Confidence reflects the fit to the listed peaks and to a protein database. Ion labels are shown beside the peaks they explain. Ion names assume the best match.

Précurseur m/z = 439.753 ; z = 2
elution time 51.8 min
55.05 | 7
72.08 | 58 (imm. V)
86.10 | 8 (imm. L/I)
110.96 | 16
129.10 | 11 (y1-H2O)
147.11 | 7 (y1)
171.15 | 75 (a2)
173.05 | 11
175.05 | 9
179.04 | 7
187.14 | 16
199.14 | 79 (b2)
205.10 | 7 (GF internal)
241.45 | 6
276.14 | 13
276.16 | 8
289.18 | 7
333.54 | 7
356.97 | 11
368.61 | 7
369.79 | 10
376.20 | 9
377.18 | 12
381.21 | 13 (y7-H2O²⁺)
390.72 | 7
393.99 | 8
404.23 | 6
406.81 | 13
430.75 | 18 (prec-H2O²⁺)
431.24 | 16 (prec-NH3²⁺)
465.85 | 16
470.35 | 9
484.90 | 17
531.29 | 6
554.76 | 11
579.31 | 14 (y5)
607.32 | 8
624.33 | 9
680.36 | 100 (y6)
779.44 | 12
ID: VVTLDGFK - 98%
Modified residues: none
Formula: C41H67N9O12
Calculated mass: 877.4909 Da
Bond coverage: 3 of 7
Protein match: Phosphoglucomutase (pmm, I3R131)
Position in protein: 403-410
Protein's organism: Haloferax mediterranei
Order taken from the database: L4-F7

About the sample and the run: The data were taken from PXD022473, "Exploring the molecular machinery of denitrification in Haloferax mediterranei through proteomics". Taxonomy: Haloferax mediterranei ATCC 33500. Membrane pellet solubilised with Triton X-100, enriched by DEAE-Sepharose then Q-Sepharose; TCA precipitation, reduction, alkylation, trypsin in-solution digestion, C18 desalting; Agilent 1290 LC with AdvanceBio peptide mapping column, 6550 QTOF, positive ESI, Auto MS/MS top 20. Experimental condition: strain: R-4 (ATCC 33500); material: membrane fraction (detergent micelles); genotype: wild type; treatment: anaerobic with 50 mM nitrate (denitrifying); time: 6 days anaerobic incubation; medium: 20% salt water with 0.5% yeast extract; extract: Triton X-100 solubilised membrane proteins; method: reversed-phase peptide LC, positive ESI QTOF, Auto MS/MS. Digestion of the proteins employed trypsin. Ion dissociation was performed by CID.